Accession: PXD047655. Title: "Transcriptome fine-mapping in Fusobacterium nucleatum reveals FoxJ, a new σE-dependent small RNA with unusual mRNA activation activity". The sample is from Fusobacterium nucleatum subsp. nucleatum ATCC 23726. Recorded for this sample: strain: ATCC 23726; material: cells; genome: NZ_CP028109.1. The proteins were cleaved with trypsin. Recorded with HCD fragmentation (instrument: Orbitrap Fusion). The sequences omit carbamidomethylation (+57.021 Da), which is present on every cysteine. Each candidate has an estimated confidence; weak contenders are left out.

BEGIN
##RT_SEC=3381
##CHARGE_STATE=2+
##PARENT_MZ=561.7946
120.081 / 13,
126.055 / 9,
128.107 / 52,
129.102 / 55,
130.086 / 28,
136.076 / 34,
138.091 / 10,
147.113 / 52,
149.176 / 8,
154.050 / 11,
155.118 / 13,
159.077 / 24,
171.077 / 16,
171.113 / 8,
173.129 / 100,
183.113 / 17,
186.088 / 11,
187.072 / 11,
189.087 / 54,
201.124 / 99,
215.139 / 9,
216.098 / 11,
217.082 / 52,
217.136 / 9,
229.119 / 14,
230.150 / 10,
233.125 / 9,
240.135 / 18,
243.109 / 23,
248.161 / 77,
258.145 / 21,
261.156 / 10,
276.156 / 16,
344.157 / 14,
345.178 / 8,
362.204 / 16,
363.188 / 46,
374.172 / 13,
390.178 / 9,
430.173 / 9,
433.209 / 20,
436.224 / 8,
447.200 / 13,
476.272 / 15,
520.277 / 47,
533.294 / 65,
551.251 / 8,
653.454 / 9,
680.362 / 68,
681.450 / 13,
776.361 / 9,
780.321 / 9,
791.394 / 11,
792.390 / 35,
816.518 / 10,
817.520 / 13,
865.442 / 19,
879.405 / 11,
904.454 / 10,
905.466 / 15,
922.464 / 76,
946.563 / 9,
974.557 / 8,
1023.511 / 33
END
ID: VTGGQFGIDTK (prob. 50%); else VTGGQFGLDTK (prob. 50%)
Peak labels, assuming the first:
- 120.08: imm. F
- 129.10: y1-H2O+
- 130.09: y1-NH3+
- 147.11: y1+
- 159.08: internal TG
- 171.11: internal GI
- 173.13: a2+
- 183.11: b2-H2O+
- 186.09: internal GQ
- 189.09: internal DT-CO
- 201.12: b2+
- 216.10: internal TGG
- 217.08: internal DT
- 229.12: internal ID
- 230.15: a3+
- 240.14: b3-H2O+
- 243.11: internal GGQ
- 248.16: y2+
- 258.15: b3+
- 344.16: internal TGGQ
- 345.18: y3-H2O+
- 363.19: y3+
- 390.18: internal GGQF
- 433.21: internal FGID
- 476.27: y4+
- 533.29: y5+
- 680.36: y6+
- 791.39: y7-NH3+
- 865.44: y8+
- 904.45: y9-H2O+
- 922.46: y9+
- 1023.51: y10+